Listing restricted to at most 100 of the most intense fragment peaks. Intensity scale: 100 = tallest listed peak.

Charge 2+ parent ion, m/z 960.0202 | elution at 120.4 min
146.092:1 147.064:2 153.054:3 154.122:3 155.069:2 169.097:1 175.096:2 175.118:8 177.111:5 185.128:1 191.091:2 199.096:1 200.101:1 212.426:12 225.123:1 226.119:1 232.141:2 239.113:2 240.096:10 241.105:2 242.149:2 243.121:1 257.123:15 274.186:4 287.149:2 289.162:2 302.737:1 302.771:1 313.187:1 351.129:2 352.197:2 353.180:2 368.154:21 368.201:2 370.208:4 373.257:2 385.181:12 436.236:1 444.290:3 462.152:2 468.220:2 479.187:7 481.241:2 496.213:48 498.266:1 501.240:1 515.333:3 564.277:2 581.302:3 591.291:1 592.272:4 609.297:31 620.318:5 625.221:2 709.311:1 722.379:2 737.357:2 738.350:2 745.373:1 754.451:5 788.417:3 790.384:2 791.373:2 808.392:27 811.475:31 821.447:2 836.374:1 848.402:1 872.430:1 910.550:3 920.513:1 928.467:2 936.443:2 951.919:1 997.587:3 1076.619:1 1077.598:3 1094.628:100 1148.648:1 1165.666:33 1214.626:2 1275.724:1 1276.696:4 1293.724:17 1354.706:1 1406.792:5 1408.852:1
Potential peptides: {"QQQQLQAPSVGPAAAAVVR": "almost certain"}
Modified residues: none | Molecular formula: C82H139N27O26 | Precursor error: -6.6 ppm | Matched intensity: 78% | Backbone bonds with an ion: 15 of 18 | Neutral mass: 1918.026 Da | Residues the ladder does not order: P12-A14
Ions assigned: 175.118: y1, 274.186: y2, 373.257: y3, 444.290: y4, 515.333: y5, 754.451: y8, 811.475: y9, 910.550: y10, 997.587: y11, 1094.628: y12, 1165.666: y13, 1293.724: y14, 1406.792: y15, 257.123: b2, 385.181: b3, 1076.619: y12-H2O, 1077.598: y12-NH3, 1148.648: y13-NH3, 1275.724: y14-H2O, 1276.696: y14-NH3, 239.113: b2-H2O, 240.096: b2-NH3, 368.154: b3-NH3, 496.213: b4-NH3, 609.297: b5-NH3, 737.357: b6-NH3, 808.392: b7-NH3, 169.097: internal AP, 200.101: internal QA, 226.119: internal GPA, 242.149: internal QL, 313.187: internal LQA, 370.208: internal QQL, 498.266: internal QQQL

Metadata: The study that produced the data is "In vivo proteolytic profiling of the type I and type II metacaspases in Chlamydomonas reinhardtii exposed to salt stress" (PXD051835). Species: Chlamydomonas reinhardtii. Cleavage enzyme: trypsin. Acquisition details: instrument Q Exactive HF, fragmentation HCD.